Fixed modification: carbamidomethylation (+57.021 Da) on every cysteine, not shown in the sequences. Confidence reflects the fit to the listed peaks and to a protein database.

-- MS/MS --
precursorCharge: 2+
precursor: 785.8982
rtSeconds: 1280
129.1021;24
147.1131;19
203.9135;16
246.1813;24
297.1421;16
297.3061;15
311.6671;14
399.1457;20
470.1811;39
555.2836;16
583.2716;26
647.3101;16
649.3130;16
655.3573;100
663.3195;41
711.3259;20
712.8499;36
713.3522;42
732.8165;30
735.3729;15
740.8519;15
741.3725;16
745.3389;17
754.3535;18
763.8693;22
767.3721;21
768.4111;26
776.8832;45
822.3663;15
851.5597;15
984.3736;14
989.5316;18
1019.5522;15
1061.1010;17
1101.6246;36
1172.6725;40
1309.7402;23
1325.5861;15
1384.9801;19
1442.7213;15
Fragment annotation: y1 +K at 147.1131, y2 +V at 246.1813, y9 at 1101.6246, y10 +A at 1172.6725, y11(2+) +H at 655.3573, y12(2+) +C at 735.3729, b3 +TCH at 399.1457, b4 +A at 470.1811, b5 +L at 583.2716, b6 +Q at 711.3259, b11(2+) at 663.3195, b12(2+) +V at 712.8499, y1-H2O at 129.1021, b7-H2O at 822.3663, parent-H2O(2+) at 776.8832, b12(2+) iso1 at 713.3522
Candidate peptides:
#1 TCHALQEDEKLVK 99%
Modifications: only the fixed ones; Molecular formula: C66H111N19O23S; Theoretical neutral mass: 1569.7821 Da; Error: -0.2 ppm; Bonds covered: 8 of 12; Precursor neutral mass: 1569.782 Da

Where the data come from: Conditions of this sample: run type: standard. The fragmentation method was HCD. Material: synthetic peptides.